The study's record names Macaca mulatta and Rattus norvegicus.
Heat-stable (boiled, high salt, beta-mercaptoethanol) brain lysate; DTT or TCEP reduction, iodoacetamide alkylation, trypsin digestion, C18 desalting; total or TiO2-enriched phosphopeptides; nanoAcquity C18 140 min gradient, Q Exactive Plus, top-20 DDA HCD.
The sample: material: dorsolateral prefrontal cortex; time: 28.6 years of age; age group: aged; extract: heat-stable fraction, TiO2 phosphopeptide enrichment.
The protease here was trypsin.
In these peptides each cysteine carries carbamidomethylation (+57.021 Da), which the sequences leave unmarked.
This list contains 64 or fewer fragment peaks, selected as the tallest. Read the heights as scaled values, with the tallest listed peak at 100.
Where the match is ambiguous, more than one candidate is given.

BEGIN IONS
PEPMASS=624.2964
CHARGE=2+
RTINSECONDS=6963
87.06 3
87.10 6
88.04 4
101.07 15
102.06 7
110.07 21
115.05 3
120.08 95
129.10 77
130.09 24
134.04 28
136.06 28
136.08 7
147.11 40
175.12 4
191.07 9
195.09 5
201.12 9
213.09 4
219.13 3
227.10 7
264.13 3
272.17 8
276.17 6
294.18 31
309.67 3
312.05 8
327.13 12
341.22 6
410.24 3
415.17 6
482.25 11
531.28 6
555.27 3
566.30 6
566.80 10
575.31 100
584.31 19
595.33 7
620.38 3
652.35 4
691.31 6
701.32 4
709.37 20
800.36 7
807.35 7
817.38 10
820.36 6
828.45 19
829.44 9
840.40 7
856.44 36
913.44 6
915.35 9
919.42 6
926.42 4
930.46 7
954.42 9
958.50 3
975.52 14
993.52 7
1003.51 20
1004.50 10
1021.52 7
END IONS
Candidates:
1) RQQS[Phospho]LGGFFK - probable
Modifications: phosphorylation on S4
Elemental formula: C53H83N16O17P
Share of listed intensity explained: 60%
Bonds covered: 3 of 9
Order taken from the database: R1-G7
Identified fragments:
- int. GG-CO, 87.06
- imm. Q, 101.07
- int. GG, 115.05
- imm. F, 120.08
- y1-H2O, 129.10
- y1-NH3, 130.09
- y1, 147.11
- y2-H2O, 276.17
- y2, 294.18
- b4-H3PO4, 482.25
- p-H3PO4 2+, 575.31
- b5-H3PO4, 595.33
- b6-H3PO4, 652.35
- b7-H3PO4, 709.37
- b7, 807.35
- y7-H2O, 817.38
- b8-H3PO4, 856.44
- a8, 926.42
- b8, 954.42
- y9-H3PO4, 993.52
- b9-H3PO4, 1003.51